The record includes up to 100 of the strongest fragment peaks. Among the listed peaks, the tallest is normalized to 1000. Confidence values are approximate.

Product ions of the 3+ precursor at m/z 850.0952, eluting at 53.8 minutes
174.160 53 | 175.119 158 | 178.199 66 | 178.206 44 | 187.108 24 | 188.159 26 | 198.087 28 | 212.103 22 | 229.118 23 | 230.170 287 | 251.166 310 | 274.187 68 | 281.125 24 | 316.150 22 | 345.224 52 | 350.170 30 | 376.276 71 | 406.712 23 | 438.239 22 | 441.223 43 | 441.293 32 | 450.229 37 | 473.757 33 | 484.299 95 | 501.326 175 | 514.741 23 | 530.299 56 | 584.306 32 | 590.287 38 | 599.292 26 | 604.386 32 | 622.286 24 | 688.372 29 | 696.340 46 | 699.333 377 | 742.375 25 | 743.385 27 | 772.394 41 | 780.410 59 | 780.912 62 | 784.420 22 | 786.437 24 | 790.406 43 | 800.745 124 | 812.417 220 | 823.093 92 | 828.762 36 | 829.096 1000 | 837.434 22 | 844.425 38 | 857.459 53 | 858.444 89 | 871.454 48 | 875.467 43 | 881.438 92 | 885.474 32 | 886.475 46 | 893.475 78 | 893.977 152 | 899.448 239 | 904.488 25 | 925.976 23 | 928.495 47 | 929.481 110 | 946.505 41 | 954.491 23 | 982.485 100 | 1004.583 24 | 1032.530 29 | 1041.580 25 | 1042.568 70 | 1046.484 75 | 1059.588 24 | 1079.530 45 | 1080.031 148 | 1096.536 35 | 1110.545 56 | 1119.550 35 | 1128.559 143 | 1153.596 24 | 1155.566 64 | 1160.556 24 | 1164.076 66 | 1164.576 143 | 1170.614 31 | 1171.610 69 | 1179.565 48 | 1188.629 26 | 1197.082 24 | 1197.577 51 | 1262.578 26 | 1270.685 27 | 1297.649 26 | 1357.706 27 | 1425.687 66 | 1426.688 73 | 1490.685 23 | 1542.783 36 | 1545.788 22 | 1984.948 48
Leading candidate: [TMT6plex]-PPC[Carbamidomethyl]DLSM[Oxidation]QSVEIAGTTDGIRR
Reliability: very high, 99%
Could also be: n/a
Modified residues: a TMT 6/10/11-plex tag on the N-terminus, carbamidomethylation on C3 and oxidation on M7; Elemental formula: C102[13C]4H179N30[15N]O37S2; Mass error: +0.5 ppm; Backbone bonds with an ion: 11 of 20; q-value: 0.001; Protein's organism: Mus musculus; Neutral mass: 2547.264 Da; Order taken from the database: P1-C3, Q8-V10, G14-D17, G18-R20
Fragment annotation: 175.119 (y_1), 230.170 (whole tag), 251.166 (y_4++), 316.150 (int. DLS), 438.239 (y_8++), 473.757 (y_9++), 484.299 (y_4-NH3), 501.326 (y_4), 530.299 (y_10++), 584.306 (b_3), 699.333 (b_4), 743.385 (y_14-NH3++), 784.420 (a_5), 812.417 (b_5), 828.762 (p-CH4SO+++), 844.425 (p-NH3+++), 857.459 (y_8-H2O), 858.444 (y_8-NH3), 871.454 (a_6), 875.467 (y_8), 881.438 (b_6-H2O), 899.448 (b_6), 928.495 (y_9-H2O), 929.481 (y_9-NH3), 946.505 (y_9), 982.485 (b_7-CH4SO), 1041.580 (y_10-H2O), 1042.568 (y_10-NH3), 1046.484 (b_7), 1059.588 (y_10), 1110.545 (b_8-CH4SO), 1170.614 (y_11-H2O), 1171.610 (y_11-NH3), 1188.629 (y_11), 1197.577 (b_9-CH4SO), 1270.685 (y_12-NH3), 1357.706 (y_13-NH3), 1425.687 (b_11-CH4SO), 1426.688 (b_11-CH4SO isotope)

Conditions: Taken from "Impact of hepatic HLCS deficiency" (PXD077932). Taxonomy: Mus musculus. Recorded for this sample: run type: fraction series; material: liver; genotype: Hlcs floxed; time: 24 h fasted; tmt mix: eGFP-injected control and iCre-injected Hlcs liver knockout; fraction: 17. Digestion: trypsin. Instrument: Orbitrap Fusion Lumos; fragmentation: HCD.